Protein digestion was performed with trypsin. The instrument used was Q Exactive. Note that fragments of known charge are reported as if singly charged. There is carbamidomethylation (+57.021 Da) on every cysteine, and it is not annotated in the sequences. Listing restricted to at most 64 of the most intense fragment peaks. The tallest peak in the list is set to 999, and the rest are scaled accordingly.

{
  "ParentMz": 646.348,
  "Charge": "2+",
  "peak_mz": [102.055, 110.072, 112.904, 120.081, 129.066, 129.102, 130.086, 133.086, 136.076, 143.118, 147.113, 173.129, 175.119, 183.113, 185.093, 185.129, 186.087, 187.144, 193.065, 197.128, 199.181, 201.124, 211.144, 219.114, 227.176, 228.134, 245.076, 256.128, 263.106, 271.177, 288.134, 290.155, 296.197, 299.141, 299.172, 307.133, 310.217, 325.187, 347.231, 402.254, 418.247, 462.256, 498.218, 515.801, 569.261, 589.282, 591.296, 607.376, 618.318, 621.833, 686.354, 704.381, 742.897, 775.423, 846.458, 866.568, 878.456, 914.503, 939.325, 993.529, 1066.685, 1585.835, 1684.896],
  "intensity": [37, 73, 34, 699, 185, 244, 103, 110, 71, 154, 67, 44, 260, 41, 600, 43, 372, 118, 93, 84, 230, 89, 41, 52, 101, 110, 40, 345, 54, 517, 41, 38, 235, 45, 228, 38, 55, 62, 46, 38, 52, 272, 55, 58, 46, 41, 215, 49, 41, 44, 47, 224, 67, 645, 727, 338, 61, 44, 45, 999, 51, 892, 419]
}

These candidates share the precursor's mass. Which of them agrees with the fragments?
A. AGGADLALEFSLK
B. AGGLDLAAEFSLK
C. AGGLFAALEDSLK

Candidate C.

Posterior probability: 0.99
Fragment annotation: 147.113 y1, 347.231 y3, 462.256 y4, 591.296 y5, 704.381 y6, 775.423 y7, 846.458 y8, 993.529 y9, 129.066 b2, 186.087 b3, 299.172 b4, 129.102 y1-H2O, 130.086 y1-NH3, 271.177 a4, 173.129 internal-SL-CO, 183.113 internal-SL-H2O, 185.129 internal-AL, 201.124 internal-SL, 219.114 internal-FA, 228.134 internal-GGL, 245.076 internal-ED, 102.055 imm(E), 120.081 imm(F)